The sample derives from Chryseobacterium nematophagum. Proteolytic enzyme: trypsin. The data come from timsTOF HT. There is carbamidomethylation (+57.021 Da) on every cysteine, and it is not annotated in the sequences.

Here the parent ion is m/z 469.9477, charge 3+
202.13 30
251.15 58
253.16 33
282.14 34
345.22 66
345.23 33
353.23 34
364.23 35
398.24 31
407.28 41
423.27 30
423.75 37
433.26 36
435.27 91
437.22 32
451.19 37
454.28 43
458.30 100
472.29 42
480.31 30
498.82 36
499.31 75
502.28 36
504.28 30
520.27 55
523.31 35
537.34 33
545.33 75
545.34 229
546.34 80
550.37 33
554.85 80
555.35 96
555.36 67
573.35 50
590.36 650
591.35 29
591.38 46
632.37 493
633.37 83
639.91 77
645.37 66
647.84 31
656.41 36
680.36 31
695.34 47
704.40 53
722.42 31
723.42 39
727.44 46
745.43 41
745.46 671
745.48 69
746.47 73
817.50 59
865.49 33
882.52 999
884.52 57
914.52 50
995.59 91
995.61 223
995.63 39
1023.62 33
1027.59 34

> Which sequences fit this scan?
EVALIHLSSLIGR
Match confidence: almost certain

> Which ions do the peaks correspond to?
- int(IH), 251.15
- b3-H2O, 282.14
- y3, 345.22
- y7-H2O++, 364.23
- int(ALIH), 435.27
- y4, 458.30
- b10-H2O++, 523.31
- y5, 545.34
- y10-NH3++, 546.34
- y10++, 554.85
- y11++, 590.36
- y6, 632.37
- y12++, 639.91
- b6-H2O, 645.37
- y7-H2O, 727.44
- y7, 745.46
- y8-NH3, 865.49
- y8, 882.52
- y9, 995.59

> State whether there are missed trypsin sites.
None present.

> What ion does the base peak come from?
m/z 882.52 is due to y8, that is, the last 8 residues (HLSSLIGR), charge 1+.

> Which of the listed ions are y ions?
y3, y4, y5, y6, y7, y8, y9, y10, y11 and y12.

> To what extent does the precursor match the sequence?
The calculated m/z equals 469.9488; accordingly, the error equals -2.3 ppm.